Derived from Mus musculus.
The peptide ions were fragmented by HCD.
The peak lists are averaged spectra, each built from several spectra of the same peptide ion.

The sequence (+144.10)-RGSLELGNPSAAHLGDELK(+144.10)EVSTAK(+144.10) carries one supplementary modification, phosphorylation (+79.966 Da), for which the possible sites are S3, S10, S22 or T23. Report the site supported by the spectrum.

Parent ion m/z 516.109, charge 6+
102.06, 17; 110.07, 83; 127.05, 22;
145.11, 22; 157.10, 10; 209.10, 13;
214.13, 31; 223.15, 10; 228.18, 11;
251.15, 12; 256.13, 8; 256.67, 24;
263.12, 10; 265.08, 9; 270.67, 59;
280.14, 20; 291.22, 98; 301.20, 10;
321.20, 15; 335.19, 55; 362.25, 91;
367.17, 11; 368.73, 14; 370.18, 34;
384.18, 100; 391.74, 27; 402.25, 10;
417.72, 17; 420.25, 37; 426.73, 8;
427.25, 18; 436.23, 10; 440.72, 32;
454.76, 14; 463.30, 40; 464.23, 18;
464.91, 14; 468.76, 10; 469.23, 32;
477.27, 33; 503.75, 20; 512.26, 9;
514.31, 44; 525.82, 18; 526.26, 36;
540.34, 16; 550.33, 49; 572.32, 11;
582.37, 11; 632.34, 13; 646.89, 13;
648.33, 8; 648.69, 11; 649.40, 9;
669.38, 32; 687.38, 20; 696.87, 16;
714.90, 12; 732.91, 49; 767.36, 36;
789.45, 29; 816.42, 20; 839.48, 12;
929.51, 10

A modification at S3 accounts for b5²⁺ at 384.18, b8²⁺ at 526.26 and b5 at 767.36, whereas one at S10 does not. The ion evidence from b5²⁺ at 384.18, y4 at 550.33 and y11²⁺ at 732.91 matches a modified S3 and not a modification on S22. b5²⁺ at 384.18, y4 at 550.33 and y11²⁺ at 732.91 can be explained by S3 but not by T23. Site: S3. Peptide: (+144.10)-RGS(+79.97)LELGNPSAAHLGDELK(+144.10)EVSTAK(+144.10).

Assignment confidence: 99%
What each peak is:
- 102.06: imm. E
- 110.07: imm. H
- 145.11: intact tag
- 209.10: int. AH
- 214.13: b3-H3PO4²⁺
- 223.15: int. HL-CO
- 251.15: int. HL
- 256.13: int. PSA
- 263.12: b3²⁺
- 270.67: b4-H3PO4²⁺
- 280.14: int. AAH
- 291.22: y1
- 335.19: b5-H3PO4²⁺
- 362.25: y2
- 367.17: int. SAAH
- 384.18: b5²⁺
- 391.74: b6-H3PO4²⁺
- 402.25: int. K(+144.10)E
- 420.25: b7-H3PO4²⁺
- 427.25: b3-H3PO4
- 440.72: b6²⁺
- 463.30: y3
- 464.23: int. PSAAH
- 469.23: b7²⁺
- 477.27: b8-H3PO4²⁺
- 525.82: y7²⁺
- 526.26: b8²⁺
- 540.34: b4-H3PO4
- 550.33: y4
- 572.32: y13³⁺
- 582.37: y8²⁺
- 646.89: y9²⁺
- 648.69: y16³⁺
- 649.40: y5
- 669.38: b5-H3PO4
- 732.91: y11²⁺
- 767.36: b5
- 789.45: y12²⁺
- 839.48: b7-H3PO4